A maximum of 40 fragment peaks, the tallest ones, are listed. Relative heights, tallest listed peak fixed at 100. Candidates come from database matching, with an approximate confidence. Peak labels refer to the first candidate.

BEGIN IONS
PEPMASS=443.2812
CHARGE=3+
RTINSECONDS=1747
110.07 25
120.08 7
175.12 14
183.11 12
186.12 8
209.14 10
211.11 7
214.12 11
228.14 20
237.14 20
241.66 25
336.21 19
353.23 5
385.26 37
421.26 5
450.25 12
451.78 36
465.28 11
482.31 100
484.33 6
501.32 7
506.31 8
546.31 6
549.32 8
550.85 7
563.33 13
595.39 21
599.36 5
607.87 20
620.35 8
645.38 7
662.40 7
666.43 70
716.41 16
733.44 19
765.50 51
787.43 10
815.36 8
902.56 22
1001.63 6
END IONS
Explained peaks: y1 +R (175.12) | y3 +PL (385.26) | y4 +P (482.31) | y4++ (241.66) | y5 +L (595.39) | y6 +A (666.43) | y7 +V (765.50) | y8 +H (902.56) | y8++ (451.78) | y9 +V (1001.63) | y9++ (501.32) | y10++ +V (550.85) | y11++ +N (607.87) | b2 +LN (228.14) | b5 +VVH (563.33) | b6 +V (662.40) | b7 +A (733.44) | y4-NH3 (465.28) | y11-NH3++ (599.36) | b2-NH3 (211.11) | b5-NH3 (546.31) | b6-NH3 (645.38) | b7-NH3 (716.41) | internal NV-CO (186.12) | internal VH-CO (209.14) | internal NV (214.12) | internal VH (237.14) | internal VVH (336.21) | internal HVAL (421.26) | internal NVVH (450.25) | imm H (110.07)
Candidates: {"LNVVHVALPPLR": "very high, 99%"}
Mass error: +6.2 ppm; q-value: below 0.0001; Protein's organism: Nitratidesulfovibrio vulgaris

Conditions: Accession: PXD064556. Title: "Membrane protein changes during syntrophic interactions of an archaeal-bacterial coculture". Species listed for the study: Nitratidesulfovibrio vulgaris str. Hildenborough and Methanococcus maripaludis S2. Experimental condition: material: whole cells; medium: CCMA medium, anaerobic, 37 °C; time: stationary phase. enzyme=trypsin. Instrument = Orbitrap Exploris 480; fragmentation = HCD.